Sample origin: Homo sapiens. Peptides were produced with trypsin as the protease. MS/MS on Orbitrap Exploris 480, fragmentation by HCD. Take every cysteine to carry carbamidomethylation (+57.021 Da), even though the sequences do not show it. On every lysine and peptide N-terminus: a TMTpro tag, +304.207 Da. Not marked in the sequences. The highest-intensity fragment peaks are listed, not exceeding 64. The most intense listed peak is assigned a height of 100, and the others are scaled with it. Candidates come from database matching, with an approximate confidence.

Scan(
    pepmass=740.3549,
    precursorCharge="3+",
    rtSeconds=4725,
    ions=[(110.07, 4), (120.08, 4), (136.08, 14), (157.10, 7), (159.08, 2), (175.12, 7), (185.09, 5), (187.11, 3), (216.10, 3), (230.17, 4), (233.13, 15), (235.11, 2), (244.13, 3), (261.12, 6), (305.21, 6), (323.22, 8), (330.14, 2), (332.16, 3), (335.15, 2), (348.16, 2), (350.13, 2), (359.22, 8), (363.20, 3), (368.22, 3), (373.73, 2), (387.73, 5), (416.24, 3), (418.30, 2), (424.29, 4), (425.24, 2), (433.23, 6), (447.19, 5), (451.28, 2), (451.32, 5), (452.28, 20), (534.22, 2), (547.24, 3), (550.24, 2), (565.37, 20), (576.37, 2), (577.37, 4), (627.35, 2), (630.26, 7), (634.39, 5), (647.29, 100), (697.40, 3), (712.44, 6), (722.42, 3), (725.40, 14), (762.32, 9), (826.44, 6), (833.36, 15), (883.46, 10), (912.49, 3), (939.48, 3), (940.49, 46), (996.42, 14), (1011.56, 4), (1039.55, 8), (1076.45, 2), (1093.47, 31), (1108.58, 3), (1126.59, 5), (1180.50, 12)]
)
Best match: FLCTGGVSPYADPNTCR [high]
Chemical formula: C89[13C]7H148N24[15N]2O30S2
Error: -1.9 ppm
Bond coverage: 15 of 16
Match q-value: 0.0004
Protein match: Complement factor B (CFB, P00751)
Protein positions: 680-696
Organism: Homo sapiens
Neutral mass: 2218.043 Da
Peak labels: {"120.08": "imm F", "136.08": "imm Y", "157.10": "int(GV)", "159.08": "int(TG)", "175.12": "y1", "185.09": "int(SP)", "187.11": "int(VS)", "216.10": "int(NT)", "233.13": "int(PY-CO)", "235.11": "int(YA)", "244.13": "int(GVS)", "261.12": "int(PY)", "305.21": "whole tag", "330.14": "int(SPY-H2O)", "332.16": "int(PYA)", "335.15": "y2", "348.16": "int(SPY)", "350.13": "int(YAD)", "424.29": "a1", "447.19": "int(PYAD)", "452.28": "b1", "547.24": "y9 2+", "550.24": "y4", "565.37": "b2", "630.26": "y5-NH3", "647.29": "y5", "697.40": "a3", "725.40": "b3", "762.32": "y6", "826.44": "b4", "833.36": "y7", "883.46": "b5", "912.49": "a6", "940.49": "b6", "996.42": "y8", "1011.56": "a7", "1039.55": "b7", "1076.45": "y9-NH3", "1093.47": "y9", "1108.58": "b8-H2O", "1126.59": "b8", "1180.50": "y10"}